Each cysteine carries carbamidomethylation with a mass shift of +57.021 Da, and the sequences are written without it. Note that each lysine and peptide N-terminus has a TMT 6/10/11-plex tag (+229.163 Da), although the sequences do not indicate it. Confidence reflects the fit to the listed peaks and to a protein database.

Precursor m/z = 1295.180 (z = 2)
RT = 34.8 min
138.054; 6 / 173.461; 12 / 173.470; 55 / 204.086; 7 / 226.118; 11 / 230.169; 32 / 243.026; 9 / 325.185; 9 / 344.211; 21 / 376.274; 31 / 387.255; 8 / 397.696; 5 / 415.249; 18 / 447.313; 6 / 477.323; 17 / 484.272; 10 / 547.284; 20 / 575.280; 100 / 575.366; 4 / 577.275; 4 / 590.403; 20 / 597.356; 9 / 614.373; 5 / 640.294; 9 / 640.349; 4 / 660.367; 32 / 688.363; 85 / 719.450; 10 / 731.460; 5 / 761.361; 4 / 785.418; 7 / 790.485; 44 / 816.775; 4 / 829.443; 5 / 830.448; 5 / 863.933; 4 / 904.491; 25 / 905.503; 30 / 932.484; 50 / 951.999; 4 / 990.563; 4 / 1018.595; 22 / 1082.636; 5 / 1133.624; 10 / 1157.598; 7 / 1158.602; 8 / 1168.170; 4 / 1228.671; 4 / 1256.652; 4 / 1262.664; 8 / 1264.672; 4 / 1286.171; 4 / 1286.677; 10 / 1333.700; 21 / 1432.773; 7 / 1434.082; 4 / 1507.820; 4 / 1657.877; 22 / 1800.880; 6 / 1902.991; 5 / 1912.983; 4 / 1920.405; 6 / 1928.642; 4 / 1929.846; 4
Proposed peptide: NACLPFPQVAEDIDAELTK (99%)
Cleavages seen: 16 of 18
Organism: Chaetomium thermophilum
Observed mass: 2588.345 Da
Order not fixed by the main ion series: P7-Q8, I13-D14
Peak identities: int(PQ) = 226.118, intact tag = 230.169, int(PQV) = 325.185, b1 = 344.211, y1 = 376.274, a2 = 387.255, b2 = 415.249, y2 = 477.323, a3 = 547.284, b3 = 575.280, y3 = 590.403, int(PQVAED) = 640.294, a4 = 660.367, b4 = 688.363, y4 = 719.450, b5 = 785.418, y5 = 790.485, y13²⁺ = 829.443, a6 = 904.491, b6 = 932.484, y7 = 1018.595, y8 = 1133.624, b8 = 1157.598, b8 M+1 = 1158.602, a9 = 1228.671, b9 = 1256.652, y9 = 1262.664, precursor-H2O²⁺ = 1286.171, precursor-NH3²⁺ = 1286.677, y10 = 1333.700, y11 = 1432.773, y13 = 1657.877

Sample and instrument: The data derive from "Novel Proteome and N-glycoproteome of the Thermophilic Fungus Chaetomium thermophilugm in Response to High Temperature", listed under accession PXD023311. Origin (species): Thermochaetoides thermophila. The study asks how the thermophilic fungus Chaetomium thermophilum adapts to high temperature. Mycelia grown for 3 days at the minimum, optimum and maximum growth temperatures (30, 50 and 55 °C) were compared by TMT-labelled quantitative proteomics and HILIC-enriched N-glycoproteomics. Conditions of this sample: strain: CGMCC 3.17990; material: mycelium; medium: CCM medium; time: 3 days growth; temperature: 30, 50 and 55 °C mixed in one TMT set; fraction: 13. Cleaved with trypsin. Instrument: Q Exactive Plus; fragmentation: HCD.